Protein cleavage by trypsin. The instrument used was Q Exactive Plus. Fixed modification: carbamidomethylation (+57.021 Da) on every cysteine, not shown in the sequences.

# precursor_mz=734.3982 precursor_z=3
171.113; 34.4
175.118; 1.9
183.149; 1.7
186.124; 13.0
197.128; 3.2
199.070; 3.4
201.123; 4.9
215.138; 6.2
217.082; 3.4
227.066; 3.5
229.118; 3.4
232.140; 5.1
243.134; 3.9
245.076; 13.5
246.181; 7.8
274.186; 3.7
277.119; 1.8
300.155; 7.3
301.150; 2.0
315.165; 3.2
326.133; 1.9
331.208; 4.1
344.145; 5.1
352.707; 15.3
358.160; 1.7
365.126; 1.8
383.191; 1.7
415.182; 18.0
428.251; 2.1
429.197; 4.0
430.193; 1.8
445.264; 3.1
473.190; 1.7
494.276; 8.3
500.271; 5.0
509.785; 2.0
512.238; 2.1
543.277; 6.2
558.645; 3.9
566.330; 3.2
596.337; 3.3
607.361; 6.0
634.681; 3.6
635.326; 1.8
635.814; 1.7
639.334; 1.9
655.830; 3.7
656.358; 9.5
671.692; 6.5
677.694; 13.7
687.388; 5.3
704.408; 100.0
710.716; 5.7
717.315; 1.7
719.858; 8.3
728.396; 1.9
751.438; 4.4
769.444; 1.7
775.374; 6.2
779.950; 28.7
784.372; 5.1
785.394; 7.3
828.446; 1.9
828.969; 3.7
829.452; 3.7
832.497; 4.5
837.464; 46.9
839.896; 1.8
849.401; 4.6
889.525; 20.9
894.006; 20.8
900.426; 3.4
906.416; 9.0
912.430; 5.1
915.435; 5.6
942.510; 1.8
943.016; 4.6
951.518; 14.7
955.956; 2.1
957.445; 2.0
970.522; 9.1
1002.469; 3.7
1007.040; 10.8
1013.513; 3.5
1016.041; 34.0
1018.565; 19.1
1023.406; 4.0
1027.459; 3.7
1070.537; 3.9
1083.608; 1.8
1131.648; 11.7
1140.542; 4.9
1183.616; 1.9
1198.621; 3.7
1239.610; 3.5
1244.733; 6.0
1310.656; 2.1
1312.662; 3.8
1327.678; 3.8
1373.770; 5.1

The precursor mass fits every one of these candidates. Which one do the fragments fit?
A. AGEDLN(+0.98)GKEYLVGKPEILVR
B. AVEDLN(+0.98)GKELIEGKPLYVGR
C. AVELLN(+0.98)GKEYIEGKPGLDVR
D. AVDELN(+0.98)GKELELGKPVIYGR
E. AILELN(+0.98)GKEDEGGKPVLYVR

Answer: B
In terms of matched b and y ions, the counts are 2 for A, 30 for B, 8 for C, 23 for D and 3 for E.

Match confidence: confident, 99%
Peak annotations: b2 171.11, y1 175.12, int. GK 186.12, int. VE-CO 201.12, int. EL-CO 215.14, int. ED-CO 217.08, int. ED-H2O 227.07, int. VE 229.12, y2 232.14, int. EL 243.13, int. ED 245.08, b3 300.16, int. N(+0.98)GK 301.15, int. GKE 315.17, int. VED-H2O 326.13, y3 331.21, int. VED 344.15, y6^2 352.71, int. EDL 358.16, b4 415.18, int. GKEL 428.25, int. N(+0.98)GKE 430.19, y8^2 445.26, int. EDLN(+0.98) 473.19, y4 494.28, y9^2 509.79, y10^2 566.33, y5 607.36, y17^3 634.68, y18^3 677.69, y12^2 687.39, y6 704.41, y19^3 710.72, precursor-H2O^3 728.40, y13^2 751.44, y14^2 779.95, y7 832.50, y15^2 837.46, y8 889.53, y16^2 894.01, y17-H2O^2 942.51, y17^2 951.52, b9 957.45, y18-H2O^2 1007.04, y18^2 1016.04, y9 1018.57, b10 1070.54, y10 1131.65, b11 1183.62, y11 1244.73, b12 1312.66, y12 1373.77